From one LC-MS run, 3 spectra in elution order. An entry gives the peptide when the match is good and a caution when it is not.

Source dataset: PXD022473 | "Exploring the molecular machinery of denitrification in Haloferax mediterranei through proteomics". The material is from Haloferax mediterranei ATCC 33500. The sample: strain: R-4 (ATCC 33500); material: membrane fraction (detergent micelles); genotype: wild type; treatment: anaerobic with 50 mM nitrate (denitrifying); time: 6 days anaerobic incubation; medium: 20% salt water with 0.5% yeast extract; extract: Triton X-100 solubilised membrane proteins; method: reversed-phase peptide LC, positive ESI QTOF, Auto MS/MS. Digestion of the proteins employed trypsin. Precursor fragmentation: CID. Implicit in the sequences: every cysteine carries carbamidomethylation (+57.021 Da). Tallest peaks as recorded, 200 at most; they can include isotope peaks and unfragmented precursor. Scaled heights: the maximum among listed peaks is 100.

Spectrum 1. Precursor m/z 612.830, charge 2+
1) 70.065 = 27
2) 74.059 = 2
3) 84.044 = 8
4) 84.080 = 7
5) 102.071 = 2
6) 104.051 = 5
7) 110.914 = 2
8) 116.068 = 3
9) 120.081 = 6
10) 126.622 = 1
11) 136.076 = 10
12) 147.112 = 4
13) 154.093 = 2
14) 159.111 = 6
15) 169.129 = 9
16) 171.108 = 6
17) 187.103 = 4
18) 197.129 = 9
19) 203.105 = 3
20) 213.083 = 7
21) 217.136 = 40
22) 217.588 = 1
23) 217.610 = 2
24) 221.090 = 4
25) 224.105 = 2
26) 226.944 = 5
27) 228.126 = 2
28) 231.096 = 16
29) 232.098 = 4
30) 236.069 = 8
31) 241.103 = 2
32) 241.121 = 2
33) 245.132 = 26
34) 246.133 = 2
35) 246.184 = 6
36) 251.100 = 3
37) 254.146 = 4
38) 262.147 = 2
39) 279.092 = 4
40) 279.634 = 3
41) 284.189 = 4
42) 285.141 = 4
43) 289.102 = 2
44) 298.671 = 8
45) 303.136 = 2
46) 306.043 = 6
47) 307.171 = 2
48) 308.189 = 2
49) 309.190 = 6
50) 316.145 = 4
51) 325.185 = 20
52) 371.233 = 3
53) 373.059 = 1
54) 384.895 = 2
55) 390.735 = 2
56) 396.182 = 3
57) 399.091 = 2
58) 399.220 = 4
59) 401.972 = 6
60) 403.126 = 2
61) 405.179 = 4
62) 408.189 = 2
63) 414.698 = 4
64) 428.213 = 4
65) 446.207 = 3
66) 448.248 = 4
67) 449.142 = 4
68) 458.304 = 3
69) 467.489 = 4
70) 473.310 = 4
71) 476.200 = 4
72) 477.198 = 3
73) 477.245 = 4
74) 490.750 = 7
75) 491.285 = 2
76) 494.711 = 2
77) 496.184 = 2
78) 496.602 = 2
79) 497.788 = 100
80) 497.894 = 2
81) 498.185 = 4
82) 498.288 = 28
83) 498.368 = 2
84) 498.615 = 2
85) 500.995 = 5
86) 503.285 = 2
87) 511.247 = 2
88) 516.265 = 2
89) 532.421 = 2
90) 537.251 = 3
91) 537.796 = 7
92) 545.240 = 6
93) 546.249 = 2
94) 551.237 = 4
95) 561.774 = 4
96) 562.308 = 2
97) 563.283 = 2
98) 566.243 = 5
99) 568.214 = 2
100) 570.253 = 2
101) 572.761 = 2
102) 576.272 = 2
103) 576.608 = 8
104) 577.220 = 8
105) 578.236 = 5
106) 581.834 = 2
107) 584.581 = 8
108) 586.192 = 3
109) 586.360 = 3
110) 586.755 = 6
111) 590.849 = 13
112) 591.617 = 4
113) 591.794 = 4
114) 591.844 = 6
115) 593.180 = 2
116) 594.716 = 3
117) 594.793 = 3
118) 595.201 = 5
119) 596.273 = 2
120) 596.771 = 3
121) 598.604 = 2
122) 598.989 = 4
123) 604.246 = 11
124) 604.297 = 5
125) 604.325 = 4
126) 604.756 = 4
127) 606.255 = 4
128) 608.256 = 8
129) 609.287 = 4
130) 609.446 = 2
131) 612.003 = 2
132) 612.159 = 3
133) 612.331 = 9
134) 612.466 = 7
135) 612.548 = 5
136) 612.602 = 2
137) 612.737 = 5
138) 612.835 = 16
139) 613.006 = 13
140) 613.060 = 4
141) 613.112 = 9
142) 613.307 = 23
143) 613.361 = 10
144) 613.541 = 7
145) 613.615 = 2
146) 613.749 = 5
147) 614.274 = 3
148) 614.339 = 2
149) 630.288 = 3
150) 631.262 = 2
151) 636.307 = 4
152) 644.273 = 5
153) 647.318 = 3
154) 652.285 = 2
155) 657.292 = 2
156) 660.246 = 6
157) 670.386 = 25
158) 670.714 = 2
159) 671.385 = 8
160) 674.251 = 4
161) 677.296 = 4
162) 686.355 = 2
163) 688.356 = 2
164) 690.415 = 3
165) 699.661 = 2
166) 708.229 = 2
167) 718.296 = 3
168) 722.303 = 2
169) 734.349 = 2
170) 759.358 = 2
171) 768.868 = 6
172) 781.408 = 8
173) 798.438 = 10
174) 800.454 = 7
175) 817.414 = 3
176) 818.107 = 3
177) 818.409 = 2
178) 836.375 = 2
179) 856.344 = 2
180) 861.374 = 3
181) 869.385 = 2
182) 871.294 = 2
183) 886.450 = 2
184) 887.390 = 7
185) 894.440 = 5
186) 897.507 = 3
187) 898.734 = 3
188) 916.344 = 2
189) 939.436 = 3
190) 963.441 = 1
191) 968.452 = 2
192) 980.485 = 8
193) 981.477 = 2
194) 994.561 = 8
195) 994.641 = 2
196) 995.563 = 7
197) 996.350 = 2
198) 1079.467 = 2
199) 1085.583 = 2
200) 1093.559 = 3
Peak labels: y4 at 458.304 | y6 at 670.386 | y7 at 798.438 | y8 at 897.507 | y9 at 994.561 | y9(2+) at 497.788 | y10(2+) at 562.308 | b2 at 231.096 | y7-NH3 at 781.408 | b2-H2O at 213.083 | a1 at 74.059 | int(PVQ) at 325.185 | int(DVLA) at 399.220 | imm. P at 70.065 | imm. E-H2O at 84.044 | b2 iso1 at 232.098 | y9(2+) iso1 at 498.288 | y6 iso1 at 671.385 | y9 iso1 at 995.563
Peptide call: TEPVQPDVLAR - 98%

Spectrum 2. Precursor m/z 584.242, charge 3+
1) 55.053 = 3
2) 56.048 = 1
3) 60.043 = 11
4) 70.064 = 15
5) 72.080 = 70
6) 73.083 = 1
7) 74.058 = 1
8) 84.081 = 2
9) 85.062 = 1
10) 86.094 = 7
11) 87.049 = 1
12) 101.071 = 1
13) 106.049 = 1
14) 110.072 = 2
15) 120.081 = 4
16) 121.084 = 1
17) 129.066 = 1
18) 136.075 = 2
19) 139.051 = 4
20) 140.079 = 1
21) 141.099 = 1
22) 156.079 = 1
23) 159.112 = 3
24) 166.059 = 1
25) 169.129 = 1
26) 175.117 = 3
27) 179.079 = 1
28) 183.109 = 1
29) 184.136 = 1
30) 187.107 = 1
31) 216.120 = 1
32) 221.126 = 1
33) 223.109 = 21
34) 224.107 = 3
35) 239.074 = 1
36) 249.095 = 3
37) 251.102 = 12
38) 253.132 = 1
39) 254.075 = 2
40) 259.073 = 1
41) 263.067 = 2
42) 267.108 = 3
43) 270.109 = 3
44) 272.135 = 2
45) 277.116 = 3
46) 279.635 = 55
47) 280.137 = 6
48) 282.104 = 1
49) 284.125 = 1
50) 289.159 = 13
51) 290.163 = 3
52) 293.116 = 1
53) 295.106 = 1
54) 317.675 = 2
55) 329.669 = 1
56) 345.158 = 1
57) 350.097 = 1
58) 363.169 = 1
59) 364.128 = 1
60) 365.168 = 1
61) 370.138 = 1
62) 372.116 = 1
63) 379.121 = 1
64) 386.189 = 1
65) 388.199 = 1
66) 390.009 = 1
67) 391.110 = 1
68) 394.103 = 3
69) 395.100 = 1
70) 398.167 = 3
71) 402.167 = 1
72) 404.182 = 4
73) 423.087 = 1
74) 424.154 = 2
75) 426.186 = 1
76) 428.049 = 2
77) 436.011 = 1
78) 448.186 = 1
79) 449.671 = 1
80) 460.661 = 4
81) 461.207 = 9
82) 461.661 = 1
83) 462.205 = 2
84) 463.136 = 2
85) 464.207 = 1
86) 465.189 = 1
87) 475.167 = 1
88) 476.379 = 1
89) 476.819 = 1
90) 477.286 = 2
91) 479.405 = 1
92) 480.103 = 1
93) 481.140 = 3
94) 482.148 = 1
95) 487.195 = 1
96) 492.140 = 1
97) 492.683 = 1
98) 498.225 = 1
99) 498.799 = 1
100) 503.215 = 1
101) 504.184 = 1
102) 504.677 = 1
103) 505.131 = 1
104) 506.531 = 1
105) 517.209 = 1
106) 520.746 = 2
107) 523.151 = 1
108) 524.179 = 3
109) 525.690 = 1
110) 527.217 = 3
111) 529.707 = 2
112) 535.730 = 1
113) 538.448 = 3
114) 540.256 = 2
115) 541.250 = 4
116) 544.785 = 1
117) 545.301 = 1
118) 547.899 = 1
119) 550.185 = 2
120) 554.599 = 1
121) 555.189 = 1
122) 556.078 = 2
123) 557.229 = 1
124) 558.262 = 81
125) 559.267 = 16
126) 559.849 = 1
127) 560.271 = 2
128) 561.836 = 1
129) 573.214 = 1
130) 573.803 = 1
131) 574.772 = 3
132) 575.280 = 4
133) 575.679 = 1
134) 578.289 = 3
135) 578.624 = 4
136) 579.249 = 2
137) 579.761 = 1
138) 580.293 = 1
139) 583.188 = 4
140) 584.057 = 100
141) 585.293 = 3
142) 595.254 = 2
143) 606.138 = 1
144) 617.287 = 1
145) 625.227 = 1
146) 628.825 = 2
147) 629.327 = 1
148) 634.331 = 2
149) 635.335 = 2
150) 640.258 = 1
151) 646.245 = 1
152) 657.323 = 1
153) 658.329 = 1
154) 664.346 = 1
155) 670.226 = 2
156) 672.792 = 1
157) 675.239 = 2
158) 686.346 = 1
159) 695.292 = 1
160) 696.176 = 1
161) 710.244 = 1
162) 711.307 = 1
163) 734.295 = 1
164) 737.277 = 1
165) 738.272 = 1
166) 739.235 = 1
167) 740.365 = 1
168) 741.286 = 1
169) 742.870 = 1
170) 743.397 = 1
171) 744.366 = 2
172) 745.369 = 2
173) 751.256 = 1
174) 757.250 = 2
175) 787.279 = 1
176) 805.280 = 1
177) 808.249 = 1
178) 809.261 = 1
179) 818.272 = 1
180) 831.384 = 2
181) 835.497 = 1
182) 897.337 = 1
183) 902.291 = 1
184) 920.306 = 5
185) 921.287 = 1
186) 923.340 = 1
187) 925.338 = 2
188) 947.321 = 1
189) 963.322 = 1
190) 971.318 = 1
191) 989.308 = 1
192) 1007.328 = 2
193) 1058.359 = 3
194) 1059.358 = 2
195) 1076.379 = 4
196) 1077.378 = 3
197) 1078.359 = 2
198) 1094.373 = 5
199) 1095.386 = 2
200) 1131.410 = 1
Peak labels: y1 at 175.117 | y2 at 289.159 | y3 at 404.182 | y4 at 461.207 | y5 at 558.262 | y5(2+) at 279.635 | y6 at 657.323 | y7 at 744.366 | y8 at 831.384 | b2 at 251.102 | b3 at 398.167 | b4 at 527.217 | b6 at 805.280 | b7 at 920.306 | b8 at 1007.328 | b9 at 1094.373 | y2-NH3 at 272.135 | y5-H2O at 540.256 | y9-NH3(2+) at 465.189 | b6-CH4SO at 741.286 | b6-H2O at 787.279 | b7-H2O at 902.291 | b9-H2O at 1076.379 | a1 at 60.043 | a2 at 223.109 | int(SV-CO) at 159.112 | int(SV) at 187.107 | int(M[Oxidation]D) at 263.067 | int(FE) at 277.116 | int(M[Oxidation]DS) at 350.097 | int(MM[Oxidation]DS) at 481.140 | int(EMM[Oxidation]D) at 523.151 | int(FEMM[Oxidation]) at 555.189 | imm. P at 70.064 | imm. V at 72.080 | imm. F at 120.081 | imm. Y at 136.075 | imm. V iso1 at 73.083 | y5(2+) iso1 at 280.137 | y2 iso1 at 290.163 | int(MM[Oxidation]DS) iso1 at 482.148 | y5 iso1 at 559.267 | y5 iso2 at 560.271 | y7 iso1 at 745.369 | b9-H2O iso1 at 1077.378
Peptide call: SYFEMM[Oxidation]DSSVPGDNR - 50%; alternatively SYFEM[Oxidation]MDSSVPGDNR - 45%

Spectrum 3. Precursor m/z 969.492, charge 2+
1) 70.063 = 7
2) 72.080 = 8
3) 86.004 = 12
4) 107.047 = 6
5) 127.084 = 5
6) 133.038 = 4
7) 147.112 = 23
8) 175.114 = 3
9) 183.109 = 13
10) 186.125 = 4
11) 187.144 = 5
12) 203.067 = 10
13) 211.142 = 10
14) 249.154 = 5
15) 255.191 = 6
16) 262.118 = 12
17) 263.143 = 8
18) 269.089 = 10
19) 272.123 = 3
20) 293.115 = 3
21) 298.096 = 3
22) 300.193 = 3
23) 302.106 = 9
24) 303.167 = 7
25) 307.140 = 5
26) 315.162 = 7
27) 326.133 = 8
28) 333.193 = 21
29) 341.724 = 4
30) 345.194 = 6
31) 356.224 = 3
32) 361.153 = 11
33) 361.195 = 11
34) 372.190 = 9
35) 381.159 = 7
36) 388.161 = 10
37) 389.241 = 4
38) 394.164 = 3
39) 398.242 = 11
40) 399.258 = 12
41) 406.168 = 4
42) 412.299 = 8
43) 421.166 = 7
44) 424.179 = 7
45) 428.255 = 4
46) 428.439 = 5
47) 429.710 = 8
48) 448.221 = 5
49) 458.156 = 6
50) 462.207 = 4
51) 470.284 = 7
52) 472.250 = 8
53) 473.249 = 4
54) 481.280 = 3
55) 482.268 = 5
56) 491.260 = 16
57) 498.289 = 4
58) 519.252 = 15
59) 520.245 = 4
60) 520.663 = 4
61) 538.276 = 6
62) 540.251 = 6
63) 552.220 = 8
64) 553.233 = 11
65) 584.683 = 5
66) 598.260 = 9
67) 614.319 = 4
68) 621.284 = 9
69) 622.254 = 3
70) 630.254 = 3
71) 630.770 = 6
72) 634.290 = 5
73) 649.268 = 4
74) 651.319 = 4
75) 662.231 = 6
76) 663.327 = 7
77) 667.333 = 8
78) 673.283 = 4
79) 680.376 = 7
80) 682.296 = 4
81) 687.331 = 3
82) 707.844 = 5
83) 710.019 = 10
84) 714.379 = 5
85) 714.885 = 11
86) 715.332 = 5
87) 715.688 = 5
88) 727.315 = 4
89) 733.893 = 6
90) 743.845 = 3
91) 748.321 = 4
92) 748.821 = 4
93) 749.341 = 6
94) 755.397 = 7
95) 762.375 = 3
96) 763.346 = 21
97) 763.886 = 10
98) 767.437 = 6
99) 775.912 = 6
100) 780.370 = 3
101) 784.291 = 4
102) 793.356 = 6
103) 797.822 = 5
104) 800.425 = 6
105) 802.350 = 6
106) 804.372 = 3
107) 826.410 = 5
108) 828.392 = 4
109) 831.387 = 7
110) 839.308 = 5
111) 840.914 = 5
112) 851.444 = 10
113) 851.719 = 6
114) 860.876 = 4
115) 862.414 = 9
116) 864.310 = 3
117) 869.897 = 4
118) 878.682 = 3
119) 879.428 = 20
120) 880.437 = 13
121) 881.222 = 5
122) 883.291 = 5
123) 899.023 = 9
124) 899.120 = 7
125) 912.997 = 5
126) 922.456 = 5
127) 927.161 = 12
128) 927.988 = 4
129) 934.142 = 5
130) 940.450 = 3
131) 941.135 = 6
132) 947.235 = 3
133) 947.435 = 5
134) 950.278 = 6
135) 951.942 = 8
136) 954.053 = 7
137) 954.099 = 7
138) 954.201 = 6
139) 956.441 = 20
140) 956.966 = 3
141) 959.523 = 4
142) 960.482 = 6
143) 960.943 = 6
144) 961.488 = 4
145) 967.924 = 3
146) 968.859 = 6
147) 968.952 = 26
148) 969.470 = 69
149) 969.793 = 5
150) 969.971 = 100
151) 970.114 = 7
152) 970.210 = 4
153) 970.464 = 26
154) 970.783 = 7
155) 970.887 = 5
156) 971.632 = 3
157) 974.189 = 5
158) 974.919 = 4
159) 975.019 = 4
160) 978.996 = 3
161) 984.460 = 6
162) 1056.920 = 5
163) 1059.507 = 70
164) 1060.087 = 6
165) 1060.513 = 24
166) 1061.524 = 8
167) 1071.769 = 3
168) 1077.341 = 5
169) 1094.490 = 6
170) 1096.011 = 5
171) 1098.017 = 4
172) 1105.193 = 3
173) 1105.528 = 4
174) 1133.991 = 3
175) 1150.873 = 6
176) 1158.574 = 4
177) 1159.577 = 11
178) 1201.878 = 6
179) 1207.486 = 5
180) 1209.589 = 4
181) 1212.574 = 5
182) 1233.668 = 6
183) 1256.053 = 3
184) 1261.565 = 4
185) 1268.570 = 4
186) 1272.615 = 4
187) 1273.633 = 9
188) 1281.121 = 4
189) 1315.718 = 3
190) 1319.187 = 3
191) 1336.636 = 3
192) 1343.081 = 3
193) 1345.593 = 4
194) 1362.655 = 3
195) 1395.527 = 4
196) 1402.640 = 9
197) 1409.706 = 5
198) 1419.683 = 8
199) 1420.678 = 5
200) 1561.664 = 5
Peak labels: y1 at 147.112 | y2 at 333.193 | y3 at 448.221 | y9 at 1059.507 | y10 at 1158.574 | y11 at 1272.615 | y15(2+) at 840.914 | b4 at 315.162 | b5 at 372.190 | b6 at 519.252 | b8 at 780.370 | b9 at 879.428 | b14 at 1419.683 | b2-H2O at 183.109 | b8-NH3 at 763.346 | b9-NH3 at 862.414 | b14-NH3 at 1402.640 | a6 at 491.260 | p-H2O(2+) at 960.482 | p-NH3(2+) at 960.943 | p(2+) at 969.470 | int(GGF) at 262.118 | imm. P at 70.063 | imm. V at 72.080 | b9 iso1 at 880.437 | p(2+) iso1 at 969.971 | y9 iso1 at 1060.513 | y9 iso2 at 1061.524 | b14 iso1 at 1420.678
Peptide call: LSGGGFFNVPTNEVADWK - 90%